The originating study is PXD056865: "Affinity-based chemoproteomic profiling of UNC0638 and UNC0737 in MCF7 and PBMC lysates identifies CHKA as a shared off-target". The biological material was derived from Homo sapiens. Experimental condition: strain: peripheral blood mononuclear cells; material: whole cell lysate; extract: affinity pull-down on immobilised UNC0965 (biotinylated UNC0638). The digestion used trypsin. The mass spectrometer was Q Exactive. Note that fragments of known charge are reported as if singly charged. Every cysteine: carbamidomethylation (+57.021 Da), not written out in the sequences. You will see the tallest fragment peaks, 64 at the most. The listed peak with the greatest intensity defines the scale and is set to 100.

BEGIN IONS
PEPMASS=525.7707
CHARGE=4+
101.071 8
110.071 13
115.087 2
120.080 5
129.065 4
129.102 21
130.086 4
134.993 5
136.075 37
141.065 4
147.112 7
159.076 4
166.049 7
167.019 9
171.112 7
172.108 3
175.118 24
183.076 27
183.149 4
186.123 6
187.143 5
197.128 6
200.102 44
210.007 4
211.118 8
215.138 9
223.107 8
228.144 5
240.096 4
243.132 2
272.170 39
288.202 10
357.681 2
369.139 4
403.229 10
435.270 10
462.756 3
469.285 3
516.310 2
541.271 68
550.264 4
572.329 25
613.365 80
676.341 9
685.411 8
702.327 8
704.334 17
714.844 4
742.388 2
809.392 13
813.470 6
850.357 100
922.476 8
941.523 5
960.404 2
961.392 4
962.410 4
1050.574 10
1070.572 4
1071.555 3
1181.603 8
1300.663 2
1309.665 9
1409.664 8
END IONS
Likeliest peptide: ARPTDYPTQEQQLHFIR - 0.99
Calculated monoisotopic mass: 2099.0548 Da; Error: -0.5 ppm; Explained intensity: 34%; Bonds covered: 11 of 16; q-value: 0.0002; Source protein: Choline/ethanolamine kinase (CHKB, Q9Y259); Protein positions: 298-314; Taxon: Homo sapiens; Observed mass: 2099.054 Da
Interpreted peaks: y1 175.118; y2 288.202; y3 435.270; y4 572.329; y5 685.411; y6 813.470; y7 941.523; y8 1070.572; b2 228.144; b5 541.271; b6 704.334; y7-NH3++ 462.756; y9-NH3 1181.603; b2-NH3 211.118; a6 676.341; imm Q 101.071; imm H 110.071; imm F 120.080; imm Y 136.075